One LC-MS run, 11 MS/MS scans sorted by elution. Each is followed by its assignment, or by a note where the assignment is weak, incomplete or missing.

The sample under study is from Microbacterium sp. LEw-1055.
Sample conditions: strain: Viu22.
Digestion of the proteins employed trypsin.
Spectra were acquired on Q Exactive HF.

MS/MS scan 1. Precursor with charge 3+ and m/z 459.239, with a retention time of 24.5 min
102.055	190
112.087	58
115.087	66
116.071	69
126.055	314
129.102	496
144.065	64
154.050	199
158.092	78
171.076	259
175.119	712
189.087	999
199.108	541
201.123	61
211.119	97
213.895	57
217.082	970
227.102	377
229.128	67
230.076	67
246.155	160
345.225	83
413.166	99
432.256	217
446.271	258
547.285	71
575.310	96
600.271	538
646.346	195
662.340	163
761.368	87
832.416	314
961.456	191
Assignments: y1 = 175.119; y2 = 246.155; y3 = 345.225; y4 = 446.271; y5 = 575.310; y6 = 662.340; b5 = 600.271; y1-NH3 = 158.092; y2-NH3 = 229.128; b2-NH3 = 211.119; immonium E = 102.055; immonium R-NH3 = 112.087
Matches:
- AREQDLSETVAR isolated at M+1 | firm, 99%

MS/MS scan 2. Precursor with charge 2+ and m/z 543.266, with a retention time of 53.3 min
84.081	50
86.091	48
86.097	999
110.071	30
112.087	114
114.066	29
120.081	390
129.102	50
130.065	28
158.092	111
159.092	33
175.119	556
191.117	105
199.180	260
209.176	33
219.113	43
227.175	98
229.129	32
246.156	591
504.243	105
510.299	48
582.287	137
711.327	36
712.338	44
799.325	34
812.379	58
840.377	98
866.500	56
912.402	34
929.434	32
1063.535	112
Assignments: y1 = 175.119; y2 = 246.156; y4 = 504.243; b2 = 227.175; b5 = 582.287; b6 = 711.327; b7 = 840.377; y1-NH3 = 158.092; y2-NH3 = 229.129; a2 = 199.180; a7 = 812.379; int AF-CO = 191.117; int AF = 219.113; immonium L/I = 86.097; immonium R-NH3 = 112.087; immonium F = 120.081
Matches:
- IIAFDEEAR plus a sodium ion in place of a proton (+21.982 Da), site not determined | good, 90%

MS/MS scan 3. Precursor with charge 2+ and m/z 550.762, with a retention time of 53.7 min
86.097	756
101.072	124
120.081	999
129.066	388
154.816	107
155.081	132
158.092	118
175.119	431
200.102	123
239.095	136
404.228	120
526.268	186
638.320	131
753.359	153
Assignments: y1 = 175.119; y4 = 404.228; y6 = 638.320; y7 = 753.359; b2 = 129.066; b3 = 200.102; y1-NH3 = 158.092; a2 = 101.072; immonium F = 120.081
Matches:
- AGAFDSFGATR isolated at M+1 | firm, 99%

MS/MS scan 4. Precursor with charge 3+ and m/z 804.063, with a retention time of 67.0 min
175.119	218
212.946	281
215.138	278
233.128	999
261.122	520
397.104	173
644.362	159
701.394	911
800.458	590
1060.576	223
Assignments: y1 = 175.119; y6 = 644.362; y7 = 701.394; y8 = 800.458; y10 = 1060.576; a2 = 215.138; int PY-CO = 233.128; int PY = 261.122
Matches:
- LEADQRFDTDGTPYVGPGTTIR isolated at M+1 | tentative, 60%
- other | tentative, 40%

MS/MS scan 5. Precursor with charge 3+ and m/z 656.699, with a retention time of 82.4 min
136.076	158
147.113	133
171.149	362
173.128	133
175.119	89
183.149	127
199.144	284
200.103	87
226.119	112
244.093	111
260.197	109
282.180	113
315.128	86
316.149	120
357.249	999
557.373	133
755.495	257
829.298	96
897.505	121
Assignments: y1 = 147.113; y2 = 260.197; y3 = 357.249; y5 = 557.373; y7 = 755.495; b3-H2O = 226.119; int VV-CO = 171.149; int VV = 199.144; int AQ = 200.103; int QD = 244.093; int AQD = 315.128
Matches:
- AATAQDAAAAGDVVVVTVPLK isolated at M+1 | good, 90%

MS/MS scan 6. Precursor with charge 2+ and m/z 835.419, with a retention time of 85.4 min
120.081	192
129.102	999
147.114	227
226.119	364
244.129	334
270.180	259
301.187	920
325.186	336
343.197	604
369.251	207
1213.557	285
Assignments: y1 = 147.114; y3 = 301.187; y10 = 1213.557; b2 = 244.129; b3 = 343.197; y1-H2O = 129.102; b2-H2O = 226.119; b3-H2O = 325.186; immonium F = 120.081
Matches:
- DKVLPDFNEFYPGK isolated at M+1 | good, 90%

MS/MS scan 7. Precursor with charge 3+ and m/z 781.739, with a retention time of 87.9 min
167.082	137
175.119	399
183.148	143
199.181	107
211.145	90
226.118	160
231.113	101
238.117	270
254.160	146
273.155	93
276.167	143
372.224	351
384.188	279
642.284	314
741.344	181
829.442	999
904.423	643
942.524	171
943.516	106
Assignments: y1 = 175.119; y2 = 276.167; y7 = 829.442; y8 = 942.524; b2 = 254.160; b6 = 642.284; b7 = 741.344; b8 = 904.423; int LP-CO = 183.148; int LP = 211.145; int PSAQ = 384.188
Matches:
- RPSADDVYPSAQLLPLVDETR isolated at M+1 | good, 90%

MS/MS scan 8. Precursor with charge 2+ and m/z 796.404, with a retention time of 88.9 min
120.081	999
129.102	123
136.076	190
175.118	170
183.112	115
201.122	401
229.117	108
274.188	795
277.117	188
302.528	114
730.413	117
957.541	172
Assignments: y1 = 175.118; y2 = 274.188; y6 = 730.413; y9 = 957.541; b2 = 229.117; a2 = 201.122; int FE = 277.117; immonium F = 120.081
Matches:
- EVFEEAGVELVDVR isolated at M+1 | good, 90%

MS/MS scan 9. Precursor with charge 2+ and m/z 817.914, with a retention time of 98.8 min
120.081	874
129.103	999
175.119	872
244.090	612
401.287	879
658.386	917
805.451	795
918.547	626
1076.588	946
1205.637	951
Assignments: y1 = 175.119; y3 = 401.287; y6 = 658.386; y7 = 805.451; y8 = 918.547; y10 = 1076.588; y11 = 1205.637; b3 = 244.090; immonium F = 120.081
Matches:
- GGEGGAESALFAADLLR isolated at M+1 | firm, 99%

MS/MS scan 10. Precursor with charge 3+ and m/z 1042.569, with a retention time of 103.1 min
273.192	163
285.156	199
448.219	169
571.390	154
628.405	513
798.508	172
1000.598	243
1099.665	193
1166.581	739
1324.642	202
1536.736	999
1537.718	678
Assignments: y5 = 571.390; y6 = 628.405; y8 = 798.508; y10 = 1000.598; y11 = 1099.665; b3 = 285.156
Matches:
- AVNSAEEPGKVVDEISTADIVTTAVGPTILK isolated at M+1 | tentative, 60%
- other | tentative, 40%

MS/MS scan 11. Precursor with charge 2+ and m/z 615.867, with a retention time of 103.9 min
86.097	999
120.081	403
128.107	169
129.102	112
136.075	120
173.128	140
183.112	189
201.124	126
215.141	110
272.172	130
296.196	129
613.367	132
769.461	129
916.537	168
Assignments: y2 = 272.172; y5 = 613.367; y7 = 769.461; b2 = 201.124; b2-H2O = 183.112; b3-H2O = 296.196; a2 = 173.128; int TL = 215.141; immonium L/I = 86.097; immonium F = 120.081
Matches:
- VTLFGVEIVPR isolated at M+1 | firm, 99%